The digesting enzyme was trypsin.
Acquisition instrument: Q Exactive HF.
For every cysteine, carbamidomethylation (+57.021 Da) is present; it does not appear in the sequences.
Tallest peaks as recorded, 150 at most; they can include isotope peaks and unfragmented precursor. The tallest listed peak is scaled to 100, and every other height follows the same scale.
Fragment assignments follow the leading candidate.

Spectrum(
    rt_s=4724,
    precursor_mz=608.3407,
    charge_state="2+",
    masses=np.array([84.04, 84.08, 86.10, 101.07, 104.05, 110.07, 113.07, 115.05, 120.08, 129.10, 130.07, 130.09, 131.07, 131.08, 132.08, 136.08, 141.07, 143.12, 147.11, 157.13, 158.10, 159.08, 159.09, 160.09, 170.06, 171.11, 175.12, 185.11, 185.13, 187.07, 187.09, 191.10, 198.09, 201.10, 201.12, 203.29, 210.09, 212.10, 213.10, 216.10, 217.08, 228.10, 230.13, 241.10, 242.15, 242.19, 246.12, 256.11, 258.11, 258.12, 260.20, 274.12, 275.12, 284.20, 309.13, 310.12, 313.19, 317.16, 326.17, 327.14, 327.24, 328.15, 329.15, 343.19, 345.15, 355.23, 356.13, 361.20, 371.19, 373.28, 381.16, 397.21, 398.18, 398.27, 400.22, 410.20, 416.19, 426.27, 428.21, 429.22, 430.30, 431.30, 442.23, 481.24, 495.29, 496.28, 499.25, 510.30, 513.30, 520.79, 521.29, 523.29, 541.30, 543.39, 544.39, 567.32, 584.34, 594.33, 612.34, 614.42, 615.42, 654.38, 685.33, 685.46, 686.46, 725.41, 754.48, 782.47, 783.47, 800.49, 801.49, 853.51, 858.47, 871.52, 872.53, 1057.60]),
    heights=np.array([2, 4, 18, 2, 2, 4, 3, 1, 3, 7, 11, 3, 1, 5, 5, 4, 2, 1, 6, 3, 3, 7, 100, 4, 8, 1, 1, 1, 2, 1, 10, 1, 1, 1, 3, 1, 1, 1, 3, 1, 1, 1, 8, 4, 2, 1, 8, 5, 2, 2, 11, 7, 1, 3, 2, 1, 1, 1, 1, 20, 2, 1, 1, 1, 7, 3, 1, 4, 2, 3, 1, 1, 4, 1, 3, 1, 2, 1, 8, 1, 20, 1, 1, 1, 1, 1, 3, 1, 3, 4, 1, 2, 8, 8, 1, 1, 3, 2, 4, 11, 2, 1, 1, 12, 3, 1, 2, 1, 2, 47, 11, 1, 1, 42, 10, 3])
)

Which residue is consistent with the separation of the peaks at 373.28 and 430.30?
For a gap of 57.02, the match is glycine (G), with residue mass 57.02.

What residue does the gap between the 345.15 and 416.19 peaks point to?
It works out to 71.04, which fits alanine (A) (residue mass 71.04).

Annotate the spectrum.
147.11 y1, 260.20 y2, 373.28 y3, 430.30 y4, 543.39 y5, 614.42 y6, 685.46 y7, 800.49 y8, 871.52 y9, 1057.60 y10, 159.08 b2, 345.15 b3, 416.19 b4, 129.10 y1-H2O, 130.09 y1-NH3, 242.19 y2-H2O, 520.79 y10-NH3++, 141.07 b2-H2O, 327.14 b3-H2O, 398.18 b4-H2O, 131.08 a2, 317.16 a3, 143.12 internal IG-CO, 157.13 internal AI-CO, 171.11 internal IG, 185.13 internal AI, 187.07 internal AN[Deamidated], 230.13 internal WA-CO, 242.15 internal AIG, 246.12 internal SW-CO, 256.11 internal SW-H2O, 258.11 internal AN[Deamidated]A, 258.12 internal WA, 274.12 internal SW, 284.20 internal IGI, 313.19 internal AAIG, 329.15 internal AN[Deamidated]AA, 355.23 internal AIGI, 371.19 internal N[Deamidated]AAI, 84.08 immonium K-NH3, 86.10 immonium L/I, 159.09 immonium W, 160.09 immonium W isotope, 275.12 internal SW isotope, 328.15 b3-H2O isotope, 431.30 y4 isotope, 521.29 y10-NH3++ isotope, 544.39 y5 isotope, 615.42 y6 isotope, 686.46 y7 isotope, 801.49 y8 isotope, 872.53 y9 isotope

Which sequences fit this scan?
ASWAN[Deamidated]AAIGILK
Assignment confidence: almost certain

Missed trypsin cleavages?
Count: 0.